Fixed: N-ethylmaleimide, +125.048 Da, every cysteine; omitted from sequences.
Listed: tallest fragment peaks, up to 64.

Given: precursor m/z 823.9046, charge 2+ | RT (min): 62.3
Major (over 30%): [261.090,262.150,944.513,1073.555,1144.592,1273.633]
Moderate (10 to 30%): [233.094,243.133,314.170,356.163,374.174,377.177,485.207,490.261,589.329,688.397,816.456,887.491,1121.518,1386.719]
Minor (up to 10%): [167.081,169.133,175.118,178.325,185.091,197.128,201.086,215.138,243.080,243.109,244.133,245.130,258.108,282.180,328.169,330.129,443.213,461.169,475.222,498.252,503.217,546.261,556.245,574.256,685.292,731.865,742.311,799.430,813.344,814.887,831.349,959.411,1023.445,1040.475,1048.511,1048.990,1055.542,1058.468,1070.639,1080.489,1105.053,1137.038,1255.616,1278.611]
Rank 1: EMLEAEGAQVVLDSR
Confidence in the match: very strong, 99%
PTMs: none; Chemical formula: C68H115N19O26S; Calculated mass: 1645.7981 Da; Mass error: -2.1 ppm; Measured neutral mass: 1645.795 Da; Residues the ladder does not order: E1-M2
Peaks accounted for: y1 175.118, internal EA 201.086, internal LE-CO 215.138, a2 233.094, b2-H2O 243.080, internal LE 243.133, internal ML 245.130, internal AEG 258.108, b2 261.090, y2 262.150, internal LEA 314.170, internal EAE 330.129, b3-H2O 356.163, b3 374.174, y3 377.177, internal LEAE 443.213, a4 475.222, b4-H2O 485.207, y4 490.261, b4 503.217, a5 546.261, b5-H2O 556.245, b5 574.256, y5 589.329, y6 688.397, b7-H2O 742.311, y7-NH3 799.430, b8-H2O 813.344, y7 816.456, b8 831.349, y8 887.491, y9 944.513, b9 959.411, b10-H2O 1040.475, y10-H2O 1055.542, y10 1073.555, y11 1144.592, y12-H2O 1255.616, y12 1273.633, y13 1386.719

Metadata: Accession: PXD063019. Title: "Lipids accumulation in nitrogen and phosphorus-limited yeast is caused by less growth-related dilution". Species in the dataset: Yarrowia lipolytica and Rhodotorula toruloides. The peptides result from digestion with trypsin. The spectra were recorded with HCD fragmentation.